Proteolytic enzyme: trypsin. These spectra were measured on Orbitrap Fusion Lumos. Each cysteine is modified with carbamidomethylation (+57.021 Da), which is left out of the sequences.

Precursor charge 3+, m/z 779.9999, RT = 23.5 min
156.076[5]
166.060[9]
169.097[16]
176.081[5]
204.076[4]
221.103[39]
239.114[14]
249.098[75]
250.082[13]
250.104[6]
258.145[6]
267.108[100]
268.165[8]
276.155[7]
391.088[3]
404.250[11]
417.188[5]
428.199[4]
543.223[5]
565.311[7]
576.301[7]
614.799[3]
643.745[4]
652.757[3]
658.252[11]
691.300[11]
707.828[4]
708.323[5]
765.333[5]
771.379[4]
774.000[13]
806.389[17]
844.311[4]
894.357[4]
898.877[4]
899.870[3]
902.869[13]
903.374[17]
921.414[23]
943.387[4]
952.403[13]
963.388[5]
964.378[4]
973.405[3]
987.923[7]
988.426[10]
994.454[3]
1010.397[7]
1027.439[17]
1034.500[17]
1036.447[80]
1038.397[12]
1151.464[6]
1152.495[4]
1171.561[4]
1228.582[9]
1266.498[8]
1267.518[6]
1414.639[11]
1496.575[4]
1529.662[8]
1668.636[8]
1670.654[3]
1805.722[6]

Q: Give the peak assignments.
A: y2 (276.16); y3 (404.25); y5 (576.30); y7 (806.39); y8 (921.41); y9 (1034.50); y10 (1171.56); y11 (1228.58); y11++ (614.80); y13 (1414.64); y13++ (707.83); y14 (1529.66); y14++ (765.33); y16++ (902.87); y17++ (952.40); y18++ (987.92); y19++ (1036.45); y19+++ (691.30); b2 (267.11); b12++ (652.76); y2-H2O (258.15); y16-NH3++ (894.36); y17-H2O++ (943.39); y19-H2O++ (1027.44); b2-H2O (249.10); b4-H2O (417.19); b12-H2O++ (643.75); a2 (239.11); parent-H2O+++ (774.00); internal PA (169.10); internal PAV (268.17); internal PAVC (428.20); internal PAVCD (543.22); internal PAVCDD (658.25); y16++ iso1 (903.37); y18++ iso1 (988.43)

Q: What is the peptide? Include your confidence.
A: EHPAVCDDGEGHIDTEGDKEK - 0.99